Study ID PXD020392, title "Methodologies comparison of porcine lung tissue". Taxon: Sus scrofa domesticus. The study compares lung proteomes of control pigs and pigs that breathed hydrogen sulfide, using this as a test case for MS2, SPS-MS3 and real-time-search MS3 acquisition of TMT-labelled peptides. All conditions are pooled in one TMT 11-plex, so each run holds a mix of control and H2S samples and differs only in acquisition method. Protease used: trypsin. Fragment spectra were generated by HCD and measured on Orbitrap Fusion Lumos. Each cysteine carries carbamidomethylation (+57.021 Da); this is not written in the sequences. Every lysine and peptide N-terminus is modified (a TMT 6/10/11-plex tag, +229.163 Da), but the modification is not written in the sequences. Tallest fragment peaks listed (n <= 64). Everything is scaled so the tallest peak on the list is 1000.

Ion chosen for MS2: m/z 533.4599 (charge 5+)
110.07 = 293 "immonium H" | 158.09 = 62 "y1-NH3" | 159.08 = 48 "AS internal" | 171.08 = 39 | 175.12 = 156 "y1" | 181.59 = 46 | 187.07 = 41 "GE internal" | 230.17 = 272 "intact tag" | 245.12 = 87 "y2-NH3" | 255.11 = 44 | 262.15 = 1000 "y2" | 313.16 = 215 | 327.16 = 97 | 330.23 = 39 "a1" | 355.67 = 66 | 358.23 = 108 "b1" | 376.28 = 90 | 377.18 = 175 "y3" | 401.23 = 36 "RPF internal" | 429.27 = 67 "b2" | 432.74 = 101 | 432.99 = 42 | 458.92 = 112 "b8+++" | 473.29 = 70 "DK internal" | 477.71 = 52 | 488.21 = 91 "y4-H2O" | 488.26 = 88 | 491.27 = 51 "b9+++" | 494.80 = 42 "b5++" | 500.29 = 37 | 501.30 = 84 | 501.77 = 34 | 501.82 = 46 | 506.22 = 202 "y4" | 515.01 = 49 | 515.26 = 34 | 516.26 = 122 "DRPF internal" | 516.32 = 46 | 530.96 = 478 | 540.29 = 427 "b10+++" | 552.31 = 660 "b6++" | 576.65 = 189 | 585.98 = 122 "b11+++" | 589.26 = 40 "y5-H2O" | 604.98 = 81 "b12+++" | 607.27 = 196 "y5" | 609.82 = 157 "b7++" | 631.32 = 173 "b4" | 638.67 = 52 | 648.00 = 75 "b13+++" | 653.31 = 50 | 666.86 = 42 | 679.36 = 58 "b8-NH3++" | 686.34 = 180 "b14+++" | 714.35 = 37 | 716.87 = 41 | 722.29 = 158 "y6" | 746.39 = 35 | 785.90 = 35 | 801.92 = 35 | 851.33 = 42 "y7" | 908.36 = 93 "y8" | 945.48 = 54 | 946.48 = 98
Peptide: QASDKDDRPFHGEDTEN[Deamidated]SR
Posterior probability: 99%
Alternative assignments: -
Modified residues: deamidation on N17
Theoretical neutral mass: 2662.2625 Da
Mass error: +0.2 ppm
Order taken from the database: S3-D4